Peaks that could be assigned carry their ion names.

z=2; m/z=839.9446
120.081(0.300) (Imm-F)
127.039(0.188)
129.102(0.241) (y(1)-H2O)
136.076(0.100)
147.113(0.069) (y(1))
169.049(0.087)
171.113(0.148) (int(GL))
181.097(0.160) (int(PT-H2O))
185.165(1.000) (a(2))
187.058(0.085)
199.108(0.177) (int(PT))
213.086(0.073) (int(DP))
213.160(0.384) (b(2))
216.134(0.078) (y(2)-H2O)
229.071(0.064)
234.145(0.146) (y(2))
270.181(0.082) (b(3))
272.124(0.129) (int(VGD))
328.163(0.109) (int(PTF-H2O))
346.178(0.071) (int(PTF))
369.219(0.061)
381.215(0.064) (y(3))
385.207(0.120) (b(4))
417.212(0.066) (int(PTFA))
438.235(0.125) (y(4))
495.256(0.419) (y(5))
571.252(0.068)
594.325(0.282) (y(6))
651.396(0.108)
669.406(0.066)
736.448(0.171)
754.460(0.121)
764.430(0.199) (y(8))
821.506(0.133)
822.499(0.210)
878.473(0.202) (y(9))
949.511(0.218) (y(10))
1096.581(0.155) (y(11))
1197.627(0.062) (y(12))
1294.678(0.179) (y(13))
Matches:
- LVGDPTFANGLVGGFSK | 0.99
Mods: none
Chemical formula: C77H119N19O23
Monoisotopic mass: 1677.8726 Da
Explained intensity: 78%
Bonds covered: 14 of 16
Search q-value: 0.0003
From protein: Mitochondrial carrier (AA0117_g4414, A0A177DGE3)
Observed mass: 1677.875 Da

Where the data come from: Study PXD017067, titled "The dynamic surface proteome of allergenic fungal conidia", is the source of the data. Recorded for this sample: organism: Alternaria alternata; material: resting conidia. Digestion protease: trypsin. Mass spectrometer: Q Exactive.